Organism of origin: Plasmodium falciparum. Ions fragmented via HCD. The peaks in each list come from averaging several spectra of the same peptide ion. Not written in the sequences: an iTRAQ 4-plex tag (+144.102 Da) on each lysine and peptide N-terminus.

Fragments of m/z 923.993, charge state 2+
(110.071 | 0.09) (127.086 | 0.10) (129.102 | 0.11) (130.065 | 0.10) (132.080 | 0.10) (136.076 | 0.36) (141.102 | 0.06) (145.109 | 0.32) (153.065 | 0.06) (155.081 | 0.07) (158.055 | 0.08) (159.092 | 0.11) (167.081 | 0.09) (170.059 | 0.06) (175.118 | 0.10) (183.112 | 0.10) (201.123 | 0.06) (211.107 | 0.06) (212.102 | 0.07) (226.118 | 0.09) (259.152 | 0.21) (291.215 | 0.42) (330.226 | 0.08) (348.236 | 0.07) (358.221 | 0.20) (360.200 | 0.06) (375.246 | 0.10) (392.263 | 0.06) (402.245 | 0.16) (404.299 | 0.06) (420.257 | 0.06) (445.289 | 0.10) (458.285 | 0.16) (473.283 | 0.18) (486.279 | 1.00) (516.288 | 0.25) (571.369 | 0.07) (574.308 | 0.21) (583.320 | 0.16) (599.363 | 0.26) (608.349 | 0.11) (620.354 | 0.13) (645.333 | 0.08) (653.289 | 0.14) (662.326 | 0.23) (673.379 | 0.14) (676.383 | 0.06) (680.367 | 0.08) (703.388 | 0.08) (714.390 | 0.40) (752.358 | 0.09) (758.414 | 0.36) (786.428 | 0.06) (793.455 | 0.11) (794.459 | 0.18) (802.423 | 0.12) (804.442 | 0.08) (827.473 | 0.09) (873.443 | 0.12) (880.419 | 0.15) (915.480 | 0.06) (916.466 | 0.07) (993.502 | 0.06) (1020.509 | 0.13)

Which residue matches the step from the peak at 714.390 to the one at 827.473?
gap=113.083; residue=leucine or isoleucine (L/I); residue mass=113.084

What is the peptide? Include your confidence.
NVQIDIFDIENINR
Confidence in the match: confident
Alternatives: none in contention

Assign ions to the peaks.
| m/z | ion |
|---|---|
| 486.28 | b3+ |
| 714.39 | b5+ |
| 758.41 | y6+ |
| 145.11 | tag ion |
| 599.36 | b4+ |
| 516.29 | y4+ |
| 259.15 | b1+ |
| 358.22 | b2+ |
| 458.29 | a3+ |
| 402.25 | y3+ |
| 1020.51 | y8+ |
| 873.44 | y7+ |
| 175.12 | y1+ |
| 827.47 | b6+ |
| 330.23 | a2+ |
| 645.33 | y5+ |
| 571.37 | a4+ |
| 915.48 | prec-NH3++ |

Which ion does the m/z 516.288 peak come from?
mz=516.288; ion=y4+; description=the last 4 residues (NINR), charge 1+

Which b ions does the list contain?
b1, b2, b3, b4, b5 and b6.

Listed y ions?
y1, y3, y4, y5, y6, y7 and y8.